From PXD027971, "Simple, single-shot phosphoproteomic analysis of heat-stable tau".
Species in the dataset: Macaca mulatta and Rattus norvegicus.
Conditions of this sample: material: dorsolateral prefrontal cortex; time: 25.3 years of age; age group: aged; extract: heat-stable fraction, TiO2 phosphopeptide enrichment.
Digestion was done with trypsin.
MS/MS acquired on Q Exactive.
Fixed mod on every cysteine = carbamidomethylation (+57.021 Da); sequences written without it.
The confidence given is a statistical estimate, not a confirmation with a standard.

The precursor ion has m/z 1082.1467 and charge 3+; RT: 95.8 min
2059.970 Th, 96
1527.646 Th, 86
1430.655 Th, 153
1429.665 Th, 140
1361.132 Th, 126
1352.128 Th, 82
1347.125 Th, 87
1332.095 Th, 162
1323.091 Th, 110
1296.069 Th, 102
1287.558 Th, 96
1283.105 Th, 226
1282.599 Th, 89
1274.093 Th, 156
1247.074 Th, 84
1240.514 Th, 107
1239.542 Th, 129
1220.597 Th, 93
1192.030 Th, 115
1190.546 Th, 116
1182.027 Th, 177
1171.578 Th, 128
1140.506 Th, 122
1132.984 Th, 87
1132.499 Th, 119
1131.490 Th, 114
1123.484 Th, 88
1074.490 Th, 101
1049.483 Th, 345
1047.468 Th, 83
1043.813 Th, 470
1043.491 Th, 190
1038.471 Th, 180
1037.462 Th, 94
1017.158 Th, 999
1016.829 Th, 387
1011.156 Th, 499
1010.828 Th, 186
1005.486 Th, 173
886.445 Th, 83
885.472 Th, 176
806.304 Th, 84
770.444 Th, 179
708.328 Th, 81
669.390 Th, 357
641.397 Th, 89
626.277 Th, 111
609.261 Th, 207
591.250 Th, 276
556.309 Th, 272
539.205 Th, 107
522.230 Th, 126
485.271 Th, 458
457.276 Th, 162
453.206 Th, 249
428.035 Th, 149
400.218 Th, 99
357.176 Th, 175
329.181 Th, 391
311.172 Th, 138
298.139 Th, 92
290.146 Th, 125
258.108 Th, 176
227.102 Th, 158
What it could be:
  KAEGVALTNATGAVESTS[+79.9663]QAGDRGSVSS[+79.9663]YDR, probability 25%
  KAEGVALTNATGAVES[+79.9663]TSQAGDRGSVSS[+79.9663]YDR, probability 20%
  KAEGVALTNATGAVESTSQAGDRGS[+79.9663]VSS[+79.9663]YDR, probability 15%
  KAEGVALTNAT[+79.9663]GAVESTSQAGDRGSVSS[+79.9663]YDR, probability 10%
  other, probability 30%
Explained peaks for the leading candidate:
  258.108 int. AEG
  290.146 y2
  311.172 b3-H2O
  329.181 b3
  357.176 int. AEGV
  400.218 int. ALTN
  453.206 y3
  457.276 a5
  485.271 b5
  522.230 y4-H3PO4
  556.309 b6
  609.261 y5-H3PO4
  641.397 a7
  669.390 b7
  708.328 y6-H3PO4
  770.444 b8
  806.304 y6
  1049.483 prec-H3PO4³⁺
  1220.597 b26-H3PO4²⁺
  1239.542 y24-H3PO4²⁺
  1296.069 y25-H3PO4²⁺